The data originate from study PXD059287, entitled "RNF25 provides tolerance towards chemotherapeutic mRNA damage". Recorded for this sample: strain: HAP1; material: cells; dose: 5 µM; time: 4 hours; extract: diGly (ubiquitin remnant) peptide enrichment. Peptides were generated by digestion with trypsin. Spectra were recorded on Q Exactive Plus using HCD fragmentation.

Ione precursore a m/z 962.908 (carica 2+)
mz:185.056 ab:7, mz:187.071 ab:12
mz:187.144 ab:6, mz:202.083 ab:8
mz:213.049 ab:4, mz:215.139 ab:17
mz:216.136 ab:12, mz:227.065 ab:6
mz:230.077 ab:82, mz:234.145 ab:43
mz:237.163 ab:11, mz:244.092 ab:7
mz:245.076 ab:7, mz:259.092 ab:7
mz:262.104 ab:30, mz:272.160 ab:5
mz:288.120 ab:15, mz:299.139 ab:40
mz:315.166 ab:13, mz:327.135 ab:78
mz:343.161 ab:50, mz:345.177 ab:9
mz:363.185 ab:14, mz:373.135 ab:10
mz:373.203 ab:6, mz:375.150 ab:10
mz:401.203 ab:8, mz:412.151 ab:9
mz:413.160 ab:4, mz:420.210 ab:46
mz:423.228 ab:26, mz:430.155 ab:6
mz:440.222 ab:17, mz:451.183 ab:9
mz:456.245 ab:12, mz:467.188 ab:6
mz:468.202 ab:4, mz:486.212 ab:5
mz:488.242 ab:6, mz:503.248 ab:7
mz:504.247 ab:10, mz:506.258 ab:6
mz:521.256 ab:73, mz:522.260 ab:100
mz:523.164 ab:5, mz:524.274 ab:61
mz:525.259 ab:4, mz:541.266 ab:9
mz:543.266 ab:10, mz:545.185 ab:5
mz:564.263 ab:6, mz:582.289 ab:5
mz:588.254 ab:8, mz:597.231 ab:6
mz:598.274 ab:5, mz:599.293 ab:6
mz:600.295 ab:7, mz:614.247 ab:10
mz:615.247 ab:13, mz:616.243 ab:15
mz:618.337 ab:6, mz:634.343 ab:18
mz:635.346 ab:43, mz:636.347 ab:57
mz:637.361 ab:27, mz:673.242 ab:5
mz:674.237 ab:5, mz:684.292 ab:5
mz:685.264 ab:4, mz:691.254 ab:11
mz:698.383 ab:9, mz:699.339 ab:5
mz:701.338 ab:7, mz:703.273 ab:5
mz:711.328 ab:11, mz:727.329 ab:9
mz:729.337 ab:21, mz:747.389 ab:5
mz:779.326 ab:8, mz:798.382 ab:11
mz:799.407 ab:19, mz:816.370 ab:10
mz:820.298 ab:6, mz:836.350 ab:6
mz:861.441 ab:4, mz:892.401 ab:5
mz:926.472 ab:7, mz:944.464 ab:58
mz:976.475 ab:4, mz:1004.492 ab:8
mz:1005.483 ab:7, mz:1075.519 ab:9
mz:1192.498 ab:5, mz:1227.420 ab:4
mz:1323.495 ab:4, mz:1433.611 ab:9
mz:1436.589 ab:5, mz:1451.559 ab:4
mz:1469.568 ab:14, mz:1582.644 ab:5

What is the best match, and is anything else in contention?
{"DNILK[+114.0429]YDEEGGGEEDQ": "99%"}

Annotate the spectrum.
202.083: a2, 213.049: b2-NH3, 230.077: b2, 244.092: y2-H2O, 245.076: y2-NH3, 262.104: y2, 315.166: a3, 343.161: b3, 373.135: y3-H2O, 456.245: b4, 673.242: y7-H2O, 691.254: y7, 698.383: b5, 820.298: y8, 861.441: b6, 976.475: b7, 1227.420: y11, 1451.559: y12-H2O, 1469.568: y12, 1582.644: y13

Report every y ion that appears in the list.
y2, y7, y8, y11, y12 and y13.